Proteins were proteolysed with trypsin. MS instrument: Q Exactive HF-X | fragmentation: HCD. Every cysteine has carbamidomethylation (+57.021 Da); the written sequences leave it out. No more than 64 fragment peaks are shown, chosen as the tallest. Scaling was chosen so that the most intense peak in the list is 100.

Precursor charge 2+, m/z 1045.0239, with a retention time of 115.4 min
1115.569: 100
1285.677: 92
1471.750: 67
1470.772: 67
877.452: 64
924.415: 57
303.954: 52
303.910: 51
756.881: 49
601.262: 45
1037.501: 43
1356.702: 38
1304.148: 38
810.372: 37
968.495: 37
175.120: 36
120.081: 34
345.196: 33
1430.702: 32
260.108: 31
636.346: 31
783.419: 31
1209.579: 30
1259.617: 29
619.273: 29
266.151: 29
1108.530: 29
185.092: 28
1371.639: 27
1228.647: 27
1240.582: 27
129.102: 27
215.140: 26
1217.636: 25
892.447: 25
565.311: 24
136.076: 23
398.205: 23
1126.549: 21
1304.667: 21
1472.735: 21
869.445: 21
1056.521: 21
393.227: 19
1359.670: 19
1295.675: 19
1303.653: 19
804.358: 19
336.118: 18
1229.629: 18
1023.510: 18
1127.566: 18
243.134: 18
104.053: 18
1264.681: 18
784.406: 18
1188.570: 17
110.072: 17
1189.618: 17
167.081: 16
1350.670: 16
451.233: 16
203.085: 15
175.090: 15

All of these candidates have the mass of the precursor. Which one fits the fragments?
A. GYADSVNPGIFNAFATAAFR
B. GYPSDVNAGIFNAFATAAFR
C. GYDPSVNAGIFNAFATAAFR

C, that is, GYDPSVNAGIFNAFATAAFR. The counts of b and y ions that match are 10 for A, 13 for B and 15 for C.

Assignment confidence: highly likely, 90%
Peak labels: y10 = 1115.569; y12 = 1285.677; y14 = 1470.772; y17(2+) = 877.452; b6-H2O = 601.262; y13 = 1356.702; y9 = 968.495; y1 = 175.120; immonium F = 120.081; y6 = 636.346; y7 = 783.419; b6 = 619.273; y11 = 1228.647; y5 = 565.311; immonium Y = 136.076; internal PSVN = 398.205; y3 = 393.227; b8 = 804.358; b3 = 336.118; b2-H2O = 203.085